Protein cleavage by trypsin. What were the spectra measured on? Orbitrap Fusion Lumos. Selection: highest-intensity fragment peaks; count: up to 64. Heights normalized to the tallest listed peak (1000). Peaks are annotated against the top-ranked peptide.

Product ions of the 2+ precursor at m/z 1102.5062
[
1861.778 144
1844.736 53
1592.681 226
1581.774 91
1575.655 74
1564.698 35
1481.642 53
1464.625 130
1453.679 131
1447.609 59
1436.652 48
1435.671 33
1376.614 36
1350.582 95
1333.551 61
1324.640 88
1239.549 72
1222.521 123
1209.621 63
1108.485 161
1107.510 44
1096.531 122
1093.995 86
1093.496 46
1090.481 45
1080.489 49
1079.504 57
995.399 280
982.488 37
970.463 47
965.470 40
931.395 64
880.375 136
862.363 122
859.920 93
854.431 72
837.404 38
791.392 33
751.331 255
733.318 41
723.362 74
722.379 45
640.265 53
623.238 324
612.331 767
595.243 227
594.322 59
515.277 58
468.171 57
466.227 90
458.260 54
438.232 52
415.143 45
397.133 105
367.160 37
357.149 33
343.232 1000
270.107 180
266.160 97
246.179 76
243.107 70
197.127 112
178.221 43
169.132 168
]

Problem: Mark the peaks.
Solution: 246.18 [y2]; 343.23 [y3]; 458.26 [y4]; 515.28 [y5]; 612.33 [y6]; 854.43 [y8]; 982.49 [y9]; 1096.53 [y10]; 1209.62 [y11]; 1324.64 [y12]; 1453.68 [y13]; 1581.77 [y14]; 791.39 [y14 2+]; 859.92 [y15 2+]; 415.14 [b4]; 623.24 [b6]; 751.33 [b7]; 880.38 [b8]; 995.40 [b9]; 1108.49 [b10]; 1222.52 [b11]; 1350.58 [b12]; 1464.63 [b13]; 1592.68 [b14]; 1861.78 [b17]; 931.40 [b17 2+]; 594.32 [y6-H2O]; 722.38 [y7-H2O]; 723.36 [y7-NH3]; 837.40 [y8-NH3]; 965.47 [y9-NH3]; 1079.50 [y10-NH3]; 1435.67 [y13-H2O]; 1436.65 [y13-NH3]; 397.13 [b4-H2O]; 468.17 [b5-H2O]; 733.32 [b7-H2O]; 862.36 [b8-H2O]; 1090.48 [b10-H2O]; 1333.55 [b12-NH3]; 1447.61 [b13-NH3]; 1575.66 [b14-NH3]; 595.24 [a6]; 1080.49 [a10]; 1093.50 [parent-H2O 2+]; 1094.00 [parent-NH3 2+]; 169.13 [PV-CO internal]; 197.13 [PV internal]; 243.11 [NQ internal]; 266.16 [HK internal]; 270.11 [PGD internal]; 357.15 [NQN internal]; 367.16 [PGDP internal]; 466.23 [PGDPV internal]

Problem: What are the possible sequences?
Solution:
1) (pyro)-QSESAHKEDINQNQPGDPVK, probability 0.99

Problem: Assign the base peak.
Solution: At m/z 343.232: y3, corresponding to the last 3 residues (PVK), charge 1+.

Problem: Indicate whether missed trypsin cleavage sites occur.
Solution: 1, after K7.

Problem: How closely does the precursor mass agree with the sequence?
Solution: With a calculated m/z of 1102.5144, the error comes to -7.4 ppm.

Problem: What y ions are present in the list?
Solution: y2, y3, y4, y5, y6, y8, y9, y10, y11, y12, y13, y14 and y15.